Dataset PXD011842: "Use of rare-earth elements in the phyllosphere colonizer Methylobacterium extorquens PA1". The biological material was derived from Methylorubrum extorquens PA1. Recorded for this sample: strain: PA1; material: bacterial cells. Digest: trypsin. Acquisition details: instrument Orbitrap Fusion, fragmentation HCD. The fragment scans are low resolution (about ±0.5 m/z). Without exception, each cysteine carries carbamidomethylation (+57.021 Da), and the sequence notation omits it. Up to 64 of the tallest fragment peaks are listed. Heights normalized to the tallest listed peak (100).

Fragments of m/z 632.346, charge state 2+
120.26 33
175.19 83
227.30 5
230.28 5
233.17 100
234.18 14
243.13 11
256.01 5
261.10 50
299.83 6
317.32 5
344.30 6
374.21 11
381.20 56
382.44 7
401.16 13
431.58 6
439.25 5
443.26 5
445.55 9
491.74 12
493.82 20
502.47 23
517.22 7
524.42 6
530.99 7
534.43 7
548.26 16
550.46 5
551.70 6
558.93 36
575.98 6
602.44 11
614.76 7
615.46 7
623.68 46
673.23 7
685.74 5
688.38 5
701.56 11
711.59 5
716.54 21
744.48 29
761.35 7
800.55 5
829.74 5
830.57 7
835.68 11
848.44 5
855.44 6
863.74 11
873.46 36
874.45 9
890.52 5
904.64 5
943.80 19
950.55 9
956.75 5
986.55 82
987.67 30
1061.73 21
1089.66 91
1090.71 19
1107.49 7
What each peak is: y1+ +R 175.19 | y3+ +PE 401.16 | y4+ +F 548.26 | y6+ +GR 761.35 | y6++ 381.20 | y7+ +E 890.52 | y8++ +L 502.47 | y9++ +I 558.93 | b2+ +FI 261.10 | b3+ +L 374.21 | b6+ +EGR 716.54 | b7+ +F 863.74 | b9+ +PE 1089.66 | y6-NH3+ 744.48 | y7-NH3+ 873.46 | y8-NH3+ 986.55 | b2-H2O+ 243.13 | a2+ 233.17 | a6+ 688.38 | prec-H2O++ 623.68 | y7-NH3+ isotope 874.45 | y8-NH3+ isotope 987.67 | b9+ isotope 1090.71
ID: FILEGRFPER (confidence 0.99)
Formula: C59H90N16O15
Share of listed intensity explained: 70%
Bonds covered: 7 of 9
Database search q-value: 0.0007
Order not fixed by the main ion series: G5-R6, P8-E9